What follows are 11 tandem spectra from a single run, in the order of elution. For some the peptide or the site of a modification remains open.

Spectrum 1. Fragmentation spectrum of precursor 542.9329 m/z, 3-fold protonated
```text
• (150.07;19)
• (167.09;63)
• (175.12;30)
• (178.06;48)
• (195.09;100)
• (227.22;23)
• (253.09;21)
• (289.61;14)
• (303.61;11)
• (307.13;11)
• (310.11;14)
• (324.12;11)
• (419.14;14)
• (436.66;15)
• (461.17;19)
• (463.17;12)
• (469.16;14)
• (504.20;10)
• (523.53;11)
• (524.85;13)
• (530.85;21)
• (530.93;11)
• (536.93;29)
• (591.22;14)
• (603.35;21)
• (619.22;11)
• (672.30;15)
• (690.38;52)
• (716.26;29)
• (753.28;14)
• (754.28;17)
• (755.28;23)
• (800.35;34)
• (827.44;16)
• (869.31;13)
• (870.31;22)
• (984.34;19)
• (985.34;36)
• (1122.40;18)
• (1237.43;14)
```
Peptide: EREQQ[+0.9840]QHSSEVLR, probability 50%; else EREQ[+0.9840]QQHSSEVLR, probability 30%
Marked peaks, assuming the first: 175.12 = y(1), 603.35 = y(5), 690.38 = y(6), 827.44 = y(7), 672.30 = b(5), 800.35 = b(6), 536.93 = p-18^3

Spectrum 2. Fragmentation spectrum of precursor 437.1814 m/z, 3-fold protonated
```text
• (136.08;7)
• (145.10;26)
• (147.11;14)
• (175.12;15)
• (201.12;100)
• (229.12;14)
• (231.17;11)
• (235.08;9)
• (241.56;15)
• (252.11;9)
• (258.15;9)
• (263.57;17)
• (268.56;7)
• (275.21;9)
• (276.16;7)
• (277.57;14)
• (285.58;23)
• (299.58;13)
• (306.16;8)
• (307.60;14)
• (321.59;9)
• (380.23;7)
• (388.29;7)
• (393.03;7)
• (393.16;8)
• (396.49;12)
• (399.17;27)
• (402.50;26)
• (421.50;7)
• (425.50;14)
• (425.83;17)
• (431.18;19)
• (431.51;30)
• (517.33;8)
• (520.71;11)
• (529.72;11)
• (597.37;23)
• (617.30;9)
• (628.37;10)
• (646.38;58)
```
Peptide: unassigned

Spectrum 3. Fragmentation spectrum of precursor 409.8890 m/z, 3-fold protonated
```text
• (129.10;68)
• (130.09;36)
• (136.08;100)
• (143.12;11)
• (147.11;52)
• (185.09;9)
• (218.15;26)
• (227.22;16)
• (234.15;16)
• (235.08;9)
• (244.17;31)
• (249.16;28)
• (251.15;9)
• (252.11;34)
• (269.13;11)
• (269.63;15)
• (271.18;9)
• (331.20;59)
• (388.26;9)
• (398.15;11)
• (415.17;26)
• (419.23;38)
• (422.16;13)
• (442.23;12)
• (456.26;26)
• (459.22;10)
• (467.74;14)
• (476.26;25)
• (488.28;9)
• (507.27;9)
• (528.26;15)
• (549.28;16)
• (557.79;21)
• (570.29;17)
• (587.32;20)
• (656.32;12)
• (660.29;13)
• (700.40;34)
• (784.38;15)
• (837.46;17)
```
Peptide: LYNHIQQPSK, probability 99%
Calculated monoisotopic mass: 1226.6408 Da | Precursor error: +3.6 ppm | Share of listed intensity explained: 73%
Marked peaks: 147.11 = y(1), 234.15 = y(2), 331.20 = y(3), 587.32 = y(5), 700.40 = y(6), 837.46 = y(7), 419.23 = y(7)^2, 476.26 = y(8)^2, 557.79 = y(9)^2, 528.26 = b(4), 129.10 = y(1)-18, 130.09 = y(1)-17, 442.23 = y(4)-17, 570.29 = y(5)-17, 467.74 = y(8)-17^2, 549.28 = y(9)-17^2, 249.16 = a(2), 185.09 = PS internal, 251.15 = HI internal, 252.11 = NH internal, 415.17 = YNH internal, 507.27 = HIQQ internal, 136.08 = Imm-Y

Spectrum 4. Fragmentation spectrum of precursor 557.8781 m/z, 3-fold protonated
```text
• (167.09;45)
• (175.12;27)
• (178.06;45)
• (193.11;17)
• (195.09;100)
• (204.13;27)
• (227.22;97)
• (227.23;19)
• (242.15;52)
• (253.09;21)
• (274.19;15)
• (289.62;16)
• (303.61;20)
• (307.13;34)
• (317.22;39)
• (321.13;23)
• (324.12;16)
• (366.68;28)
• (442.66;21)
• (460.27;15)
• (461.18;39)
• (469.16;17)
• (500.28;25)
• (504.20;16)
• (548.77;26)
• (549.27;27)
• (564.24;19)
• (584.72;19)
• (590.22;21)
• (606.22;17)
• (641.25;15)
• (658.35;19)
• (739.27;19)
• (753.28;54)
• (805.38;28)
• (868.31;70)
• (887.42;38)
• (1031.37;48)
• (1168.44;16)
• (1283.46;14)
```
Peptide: GHGHDHYDYEHC[+45.9877]R, probability 90%
Marked peaks: 175.12 = y(1), 324.12 = y(2), 461.18 = y(3), 590.22 = y(4), 753.28 = y(5), 868.31 = y(6), 1031.37 = y(7), 1168.44 = y(8), 584.72 = y(8)^2, 1283.46 = y(9), 739.27 = y(11)^2, 195.09 = b(2), 504.20 = b(5), 641.25 = b(6), 321.13 = b(6)^2, 167.09 = a(2), 253.09 = HD internal

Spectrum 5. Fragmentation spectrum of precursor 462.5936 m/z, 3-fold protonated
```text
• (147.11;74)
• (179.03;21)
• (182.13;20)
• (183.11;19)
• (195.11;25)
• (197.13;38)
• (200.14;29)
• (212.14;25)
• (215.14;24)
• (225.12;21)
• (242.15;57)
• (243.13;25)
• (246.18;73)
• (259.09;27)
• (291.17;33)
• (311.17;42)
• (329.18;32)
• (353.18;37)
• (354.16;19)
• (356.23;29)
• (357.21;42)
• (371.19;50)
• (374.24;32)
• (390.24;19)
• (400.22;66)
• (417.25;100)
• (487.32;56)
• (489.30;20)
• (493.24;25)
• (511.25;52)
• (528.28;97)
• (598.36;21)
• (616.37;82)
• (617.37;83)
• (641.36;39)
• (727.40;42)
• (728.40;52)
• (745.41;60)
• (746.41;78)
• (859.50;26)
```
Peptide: KAEAQLQ[+0.9840]ELQVK, probability 99%
Calculated monoisotopic mass: 1384.7562 Da | Precursor error: +2.0 ppm | Share of listed intensity explained: 64%
Marked peaks: 147.11 = y(1), 246.18 = y(2), 374.24 = y(3), 487.32 = y(4), 616.37 = y(5), 745.41 = y(6), 200.14 = b(2), 329.18 = b(3), 400.22 = b(4), 528.28 = b(5), 641.36 = b(6), 356.23 = y(3)-18, 357.21 = y(3)-17, 598.36 = y(5)-18, 727.40 = y(6)-18, 182.13 = b(2)-18, 183.11 = b(2)-17, 311.17 = b(3)-18, 511.25 = b(5)-17, 215.14 = LQ[+0.9840]-28 internal, 242.15 = QL internal, 243.13 = LQ[+0.9840] internal, 259.09 = Q[+0.9840]E internal, 371.19 = QLQ[+0.9840] internal

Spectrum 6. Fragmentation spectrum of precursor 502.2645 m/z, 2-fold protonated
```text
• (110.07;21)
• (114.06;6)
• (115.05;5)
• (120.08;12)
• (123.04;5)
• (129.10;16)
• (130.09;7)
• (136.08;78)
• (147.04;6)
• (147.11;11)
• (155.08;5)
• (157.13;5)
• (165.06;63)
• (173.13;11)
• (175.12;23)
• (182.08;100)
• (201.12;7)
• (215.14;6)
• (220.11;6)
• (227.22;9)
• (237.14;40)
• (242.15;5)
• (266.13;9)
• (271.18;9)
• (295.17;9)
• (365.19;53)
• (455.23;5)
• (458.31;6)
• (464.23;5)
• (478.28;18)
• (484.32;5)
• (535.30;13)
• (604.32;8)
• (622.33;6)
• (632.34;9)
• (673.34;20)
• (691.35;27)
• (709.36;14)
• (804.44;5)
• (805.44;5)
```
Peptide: VHQIGSSLY, probability 99%
Calculated monoisotopic mass: 1002.5134 Da | Precursor error: +1.0 ppm | Share of listed intensity explained: 64%
Marked peaks: 182.08 = y(1), 295.17 = y(2), 237.14 = b(2), 365.19 = b(3), 478.28 = b(4), 535.30 = b(5), 622.33 = b(6), 709.36 = b(7), 604.32 = b(6)-18, 691.35 = b(7)-18, 804.44 = b(8)-18, 173.13 = SL-28 internal, 201.12 = SL internal, 242.15 = QI internal, 266.13 = HQ internal, 110.07 = Imm-H, 136.08 = Imm-Y, 805.44 = b(8)-18 M+1

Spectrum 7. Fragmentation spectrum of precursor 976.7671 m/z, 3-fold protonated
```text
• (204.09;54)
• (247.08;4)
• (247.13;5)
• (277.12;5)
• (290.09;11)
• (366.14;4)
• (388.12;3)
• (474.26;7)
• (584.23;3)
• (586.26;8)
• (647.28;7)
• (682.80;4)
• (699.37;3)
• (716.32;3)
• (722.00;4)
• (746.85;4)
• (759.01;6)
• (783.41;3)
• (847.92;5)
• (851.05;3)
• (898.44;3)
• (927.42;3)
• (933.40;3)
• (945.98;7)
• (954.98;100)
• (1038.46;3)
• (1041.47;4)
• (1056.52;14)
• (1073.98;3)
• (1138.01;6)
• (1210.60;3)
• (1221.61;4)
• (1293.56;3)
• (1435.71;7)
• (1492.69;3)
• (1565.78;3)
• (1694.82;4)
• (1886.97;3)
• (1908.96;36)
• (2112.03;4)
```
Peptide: RNEAN[+0.9840]NINNHDAKPGQGEDAQFEMDI, probability 50%; else RN[+0.9840]EANNINNHDAKPGQGEDAQFEMDI, probability 35%
Marked peaks, assuming the first: 247.13 = y(2), 586.26 = b(5), 927.42 = b(8), 1041.47 = b(9), 1293.56 = b(11), 647.28 = b(11)^2, 682.80 = b(12)^2, 1492.69 = b(13), 746.85 = b(13)^2, 1038.46 = b(19)^2, 1073.98 = b(20)^2, 1138.01 = b(21)^2

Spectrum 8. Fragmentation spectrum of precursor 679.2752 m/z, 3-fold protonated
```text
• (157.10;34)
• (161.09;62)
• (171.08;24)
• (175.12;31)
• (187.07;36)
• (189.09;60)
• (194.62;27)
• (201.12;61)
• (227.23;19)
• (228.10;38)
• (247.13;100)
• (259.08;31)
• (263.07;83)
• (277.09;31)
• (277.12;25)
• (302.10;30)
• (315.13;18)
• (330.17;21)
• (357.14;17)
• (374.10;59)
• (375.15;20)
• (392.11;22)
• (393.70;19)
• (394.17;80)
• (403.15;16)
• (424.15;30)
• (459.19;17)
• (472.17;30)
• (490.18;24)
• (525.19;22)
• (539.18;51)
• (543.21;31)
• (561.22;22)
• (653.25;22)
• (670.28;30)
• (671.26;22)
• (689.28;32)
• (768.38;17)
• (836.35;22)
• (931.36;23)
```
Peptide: no confident match

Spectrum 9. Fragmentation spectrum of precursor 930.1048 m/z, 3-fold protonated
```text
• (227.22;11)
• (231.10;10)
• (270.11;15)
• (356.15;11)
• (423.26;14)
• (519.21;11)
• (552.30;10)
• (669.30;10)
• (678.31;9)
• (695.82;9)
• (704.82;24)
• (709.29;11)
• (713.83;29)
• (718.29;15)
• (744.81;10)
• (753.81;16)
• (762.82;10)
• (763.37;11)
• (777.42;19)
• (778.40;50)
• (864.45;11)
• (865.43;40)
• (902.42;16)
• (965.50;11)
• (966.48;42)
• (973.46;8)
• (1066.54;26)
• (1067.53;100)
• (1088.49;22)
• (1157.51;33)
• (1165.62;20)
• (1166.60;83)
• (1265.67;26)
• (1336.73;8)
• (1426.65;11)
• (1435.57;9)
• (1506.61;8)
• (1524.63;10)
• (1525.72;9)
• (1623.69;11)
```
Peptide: GTETEEVRADS[+79.9663]PTAVVTTSPEQYIK, probability 98%
Calculated monoisotopic mass: 2787.2852 Da | Precursor error: +2.7 ppm | Share of listed intensity explained: 42%
Marked peaks: 423.26 = y(3), 777.42 = y(6), 864.45 = y(7), 965.50 = y(8), 1066.54 = y(9), 1165.62 = y(10), 902.42 = b(8), 973.46 = b(9), 1088.49 = b(10), 1524.63 = b(14), 762.82 = b(14)^2, 1623.69 = b(15), 270.11 = b(3)-18, 1157.51 = b(11)-98, 1435.57 = b(13)-18, 678.31 = b(13)-98^2, 718.29 = b(13)-18^2, 1426.65 = b(14)-98, 1506.61 = b(14)-18, 713.83 = b(14)-98^2, 753.81 = b(14)-18^2, 1525.72 = b(15)-98, 231.10 = TE internal

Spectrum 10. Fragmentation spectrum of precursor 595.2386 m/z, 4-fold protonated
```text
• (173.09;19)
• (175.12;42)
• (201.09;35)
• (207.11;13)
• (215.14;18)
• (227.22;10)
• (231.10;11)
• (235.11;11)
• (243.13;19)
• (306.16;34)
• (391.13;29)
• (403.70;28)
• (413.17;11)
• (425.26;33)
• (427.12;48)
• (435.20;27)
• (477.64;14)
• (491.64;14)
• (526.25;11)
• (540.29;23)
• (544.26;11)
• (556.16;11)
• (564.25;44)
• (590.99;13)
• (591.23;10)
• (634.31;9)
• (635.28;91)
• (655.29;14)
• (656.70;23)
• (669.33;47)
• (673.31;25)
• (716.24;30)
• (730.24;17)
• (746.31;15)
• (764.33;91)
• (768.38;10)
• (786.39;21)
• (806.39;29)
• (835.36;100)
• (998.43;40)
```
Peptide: NAFAC[+45.9877]FDEEGSGFIHEDHLR + a calcium ion in place of two protons (+37.947 Da) (site open), probability 40%
Marked peaks: 175.12 = y(1), 425.26 = y(3), 540.29 = y(4), 669.33 = y(5), 806.39 = y(6), 403.70 = y(6)^2, 634.31 = y(11)^2, 590.99 = p-17^4, 591.23 = p-17^4 M+1

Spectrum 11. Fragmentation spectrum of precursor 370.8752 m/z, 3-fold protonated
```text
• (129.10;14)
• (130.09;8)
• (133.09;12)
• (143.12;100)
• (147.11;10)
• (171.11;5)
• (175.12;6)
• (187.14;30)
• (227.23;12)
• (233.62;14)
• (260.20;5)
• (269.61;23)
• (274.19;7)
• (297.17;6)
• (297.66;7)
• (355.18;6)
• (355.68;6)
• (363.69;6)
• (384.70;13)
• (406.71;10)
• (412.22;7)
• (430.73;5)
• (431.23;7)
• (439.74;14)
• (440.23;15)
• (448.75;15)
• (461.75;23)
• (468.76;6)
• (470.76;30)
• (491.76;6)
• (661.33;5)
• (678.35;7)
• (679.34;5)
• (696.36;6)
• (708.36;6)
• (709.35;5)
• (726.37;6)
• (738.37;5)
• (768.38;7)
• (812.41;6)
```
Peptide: GITIDISLLK + a calcium ion in place of two protons (+37.947 Da) (site open), probability 90%
Marked peaks: 147.11 = y(1), 260.20 = y(2), 187.14 = y(3)^2, 726.37 = y(6), 363.69 = y(6)^2, 470.76 = y(8)^2, 171.11 = b(2), 129.10 = y(1)-18, 130.09 = y(1)-17, 708.36 = y(6)-18, 709.35 = y(6)-17, 355.18 = y(6)-17^2, 461.75 = y(8)-18^2, 143.12 = a(2)

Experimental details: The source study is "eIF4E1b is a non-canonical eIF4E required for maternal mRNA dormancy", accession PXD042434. Species of origin: Danio rerio. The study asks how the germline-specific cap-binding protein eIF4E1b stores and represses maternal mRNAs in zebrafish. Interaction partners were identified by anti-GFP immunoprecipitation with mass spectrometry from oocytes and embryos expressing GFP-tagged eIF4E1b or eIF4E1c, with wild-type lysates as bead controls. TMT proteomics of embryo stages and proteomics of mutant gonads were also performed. Proteins were proteolysed with trypsin. Dissociation method: HCD.